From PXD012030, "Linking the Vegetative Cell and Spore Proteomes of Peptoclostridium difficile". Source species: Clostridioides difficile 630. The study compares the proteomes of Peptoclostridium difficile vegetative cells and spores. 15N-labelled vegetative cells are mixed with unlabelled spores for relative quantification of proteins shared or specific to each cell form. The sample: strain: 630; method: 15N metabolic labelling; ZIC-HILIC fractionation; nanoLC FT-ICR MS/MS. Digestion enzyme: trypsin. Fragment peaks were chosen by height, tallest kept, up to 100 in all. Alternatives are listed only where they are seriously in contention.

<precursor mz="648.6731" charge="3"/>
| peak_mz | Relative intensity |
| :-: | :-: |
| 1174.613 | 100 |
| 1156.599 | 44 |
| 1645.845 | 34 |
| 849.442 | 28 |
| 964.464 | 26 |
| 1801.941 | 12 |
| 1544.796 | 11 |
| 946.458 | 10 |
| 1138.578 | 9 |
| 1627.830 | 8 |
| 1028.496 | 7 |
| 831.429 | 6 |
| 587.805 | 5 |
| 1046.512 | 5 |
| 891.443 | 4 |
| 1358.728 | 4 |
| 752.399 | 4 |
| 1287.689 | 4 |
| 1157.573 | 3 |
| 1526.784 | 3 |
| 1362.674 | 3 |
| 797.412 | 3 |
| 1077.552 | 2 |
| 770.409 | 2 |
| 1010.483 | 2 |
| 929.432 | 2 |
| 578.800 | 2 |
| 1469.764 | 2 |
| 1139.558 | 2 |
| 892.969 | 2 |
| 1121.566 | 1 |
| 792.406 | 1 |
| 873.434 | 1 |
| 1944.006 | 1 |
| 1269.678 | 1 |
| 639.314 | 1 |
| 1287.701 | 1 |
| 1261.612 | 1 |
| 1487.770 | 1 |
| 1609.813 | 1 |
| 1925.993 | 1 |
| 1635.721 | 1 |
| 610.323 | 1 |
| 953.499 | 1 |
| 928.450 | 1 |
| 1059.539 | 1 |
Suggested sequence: AAGVTGEAIPIN[Deamidated]GGTNHVHK
Conf.: 99%
Mods: deamidation on N12; Formula: C83H134N26O28; Theoretical neutral mass: 1942.9861 Da; Precursor error: +5.8 ppm; Backbone bonds with an ion: 10 of 19; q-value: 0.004; From protein: YmaF family (CD630_36200, Q181M3); Protein positions: 44-63; Measured neutral mass: 1942.997 Da; Stretches of unproven order: G3-V4, G13-K20
Explained peaks:
ion	m/z
y8	849.442
y9	964.464
y10	1077.552
y11	1174.613
y11(2+)	587.805
y12	1287.689
y13	1358.728
y14	1487.770
y15	1544.796
y16	1645.845
y18	1801.941
b9	770.409
y8-18	831.429
y9-18	946.458
y10-18	1059.539
y11-18	1156.599
y11-17	1157.573
y11-18(2+)	578.800
y12-18	1269.678
y14-18	1469.764
y15-18	1526.784
y16-18	1627.830
b8-18	639.314
b9-18	752.399
p	1944.006